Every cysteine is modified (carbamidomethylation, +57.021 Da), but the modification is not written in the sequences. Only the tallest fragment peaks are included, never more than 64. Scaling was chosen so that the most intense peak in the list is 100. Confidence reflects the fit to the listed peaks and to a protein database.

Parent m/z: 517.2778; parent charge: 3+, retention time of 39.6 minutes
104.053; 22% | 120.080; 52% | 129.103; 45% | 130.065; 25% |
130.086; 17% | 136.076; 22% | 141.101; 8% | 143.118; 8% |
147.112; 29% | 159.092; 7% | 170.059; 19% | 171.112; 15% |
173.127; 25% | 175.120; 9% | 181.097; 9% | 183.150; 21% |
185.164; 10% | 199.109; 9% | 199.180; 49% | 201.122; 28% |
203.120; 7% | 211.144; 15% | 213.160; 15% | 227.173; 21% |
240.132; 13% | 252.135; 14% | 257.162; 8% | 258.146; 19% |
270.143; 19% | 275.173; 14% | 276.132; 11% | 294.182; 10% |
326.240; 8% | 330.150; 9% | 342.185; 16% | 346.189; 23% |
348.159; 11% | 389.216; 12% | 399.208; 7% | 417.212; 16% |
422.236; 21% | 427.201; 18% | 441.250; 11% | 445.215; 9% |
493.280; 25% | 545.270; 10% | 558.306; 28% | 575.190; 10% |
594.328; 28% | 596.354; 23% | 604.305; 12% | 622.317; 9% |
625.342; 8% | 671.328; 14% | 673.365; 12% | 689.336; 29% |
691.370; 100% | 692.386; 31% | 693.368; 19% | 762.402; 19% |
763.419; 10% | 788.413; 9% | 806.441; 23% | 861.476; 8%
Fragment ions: 147.112 -> y(1), 275.173 -> y(2), 422.236 -> y(3), 493.280 -> y(4), 594.328 -> y(5), 691.370 -> y(6), 346.189 -> y(6)++, 762.402 -> y(7), 861.476 -> y(8), 201.122 -> b(2), 348.159 -> b(3), 445.215 -> b(4), 558.306 -> b(5), 689.336 -> b(6), 788.413 -> b(7), 129.103 -> y(1)-H2O, 130.086 -> y(1)-NH3, 257.162 -> y(2)-H2O, 258.146 -> y(2)-NH3, 673.365 -> y(6)-H2O, 330.150 -> b(3)-H2O, 427.201 -> b(4)-H2O, 625.342 -> b(6)-CH4SO, 671.328 -> b(6)-H2O, 173.127 -> a(2), 143.118 -> int. VA-CO, 171.112 -> int. VA, 181.097 -> int. PT-H2O, 183.150 -> int. PI-CO, 199.109 -> int. PT, 211.144 -> int. PI, 252.135 -> int. APT-H2O, 270.143 -> int. APT, 276.132 -> int. FQ, 342.185 -> int. PIM, 399.208 -> int. MVAP, 417.212 -> int. PTAF, 441.250 -> int. PIMV, 545.270 -> int. PTAFQ, 104.053 -> Imm-M, 120.080 -> Imm-F
Putative IDs:
1) ISM(ox)PIMVAPTAFQK (98%)
Monoisotopic mass: 1548.8044 Da; Precursor mass error: +4.6 ppm; Share of listed intensity explained: 68%; Cleavages seen: 12 of 13; Measured neutral mass: 1548.812 Da

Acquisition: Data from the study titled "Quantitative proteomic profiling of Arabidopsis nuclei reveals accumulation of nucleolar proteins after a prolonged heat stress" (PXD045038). The analysed material came from Arabidopsis thaliana. Experimental condition: strain: Col-0; material: seedling nuclei; time: 15-day-old seedlings; medium: MS medium with 1% sucrose; extract: nuclear protein extract. Proteolysis: trypsin. MS used: Q Exactive Plus.